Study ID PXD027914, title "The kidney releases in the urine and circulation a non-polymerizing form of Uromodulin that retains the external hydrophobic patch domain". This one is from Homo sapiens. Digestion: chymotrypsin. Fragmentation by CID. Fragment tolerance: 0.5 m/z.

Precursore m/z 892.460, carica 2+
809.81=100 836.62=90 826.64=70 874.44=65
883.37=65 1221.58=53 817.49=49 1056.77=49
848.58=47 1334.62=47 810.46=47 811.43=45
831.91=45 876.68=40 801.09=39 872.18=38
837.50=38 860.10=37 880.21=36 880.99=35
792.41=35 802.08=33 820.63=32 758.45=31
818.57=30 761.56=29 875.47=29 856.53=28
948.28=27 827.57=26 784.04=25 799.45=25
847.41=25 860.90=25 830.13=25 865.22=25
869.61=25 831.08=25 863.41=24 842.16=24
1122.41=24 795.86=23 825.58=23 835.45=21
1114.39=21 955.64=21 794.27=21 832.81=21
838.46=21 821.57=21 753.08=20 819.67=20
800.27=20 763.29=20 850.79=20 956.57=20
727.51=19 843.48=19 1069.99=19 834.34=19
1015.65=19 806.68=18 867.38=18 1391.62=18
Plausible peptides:
#1 STVFKDDDDVVIGKVF - 0.98
Molecular formula: C81H126N18O27 | Monoisotopic mass: 1782.9040 Da | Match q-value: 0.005 | Taxon: Homo sapiens | Measured neutral mass: 1782.905 Da | Order taken from the database: S1-K5, V11-I12, K14-F16
Peak labels: 761.56 y7, 876.68 y8, 1221.58 y11, 1122.41 b10, 1334.62 b12, 1391.62 b13, 883.37 prec-H2O++